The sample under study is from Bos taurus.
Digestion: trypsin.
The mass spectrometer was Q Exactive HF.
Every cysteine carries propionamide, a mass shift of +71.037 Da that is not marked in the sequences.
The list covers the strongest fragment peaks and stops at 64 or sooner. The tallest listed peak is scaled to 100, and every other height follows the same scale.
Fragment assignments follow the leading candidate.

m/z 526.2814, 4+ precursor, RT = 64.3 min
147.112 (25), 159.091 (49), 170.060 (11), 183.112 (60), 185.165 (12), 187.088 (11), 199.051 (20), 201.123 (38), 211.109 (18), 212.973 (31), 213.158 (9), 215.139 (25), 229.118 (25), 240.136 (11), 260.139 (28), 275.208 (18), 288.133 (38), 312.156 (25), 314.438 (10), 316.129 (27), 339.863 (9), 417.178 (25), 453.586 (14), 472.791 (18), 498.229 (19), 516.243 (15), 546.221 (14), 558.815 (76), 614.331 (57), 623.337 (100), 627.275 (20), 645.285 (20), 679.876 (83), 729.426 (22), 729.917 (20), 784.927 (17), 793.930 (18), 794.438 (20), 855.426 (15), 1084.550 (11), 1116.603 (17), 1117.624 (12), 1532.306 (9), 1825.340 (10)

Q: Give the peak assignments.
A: 147.112: y(1) | 159.091: immonium W | 185.165: internal-VL-CO | 201.123: a(2) | 211.109: b(2)-H2O | 213.158: internal-VL | 229.118: b(2) | 260.139: internal-TW-CO | 275.208: y(2) | 288.133: internal-TW | 312.156: b(3)-H2O | 316.129: internal-WE | 417.178: internal-TWE | 453.586: y(12)^3 | 472.791: y(8)^2 | 498.229: b(4)-H2O | 516.243: b(4) | 558.815: y(10)^2 | 614.331: y(11)-H2O^2 | 623.337: y(11)^2 | 627.275: b(5)-H2O | 645.285: b(5) | 679.876: y(12)^2 | 784.927: y(14)-H2O^2 | 793.930: y(14)^2 | 794.438: y(14)^2+i

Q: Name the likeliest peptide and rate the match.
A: EVTWEVLEGDVEKEALKK
Confidence in the match: 99%

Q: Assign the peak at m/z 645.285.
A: m/z 645.285: b(5), the first 5 residues (EVTWE), charge 1+.

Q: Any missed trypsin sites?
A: The number of missed sites is 2: after K13 and K17.

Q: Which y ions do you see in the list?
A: y1, y2, y8, y10, y11, y12 and y14.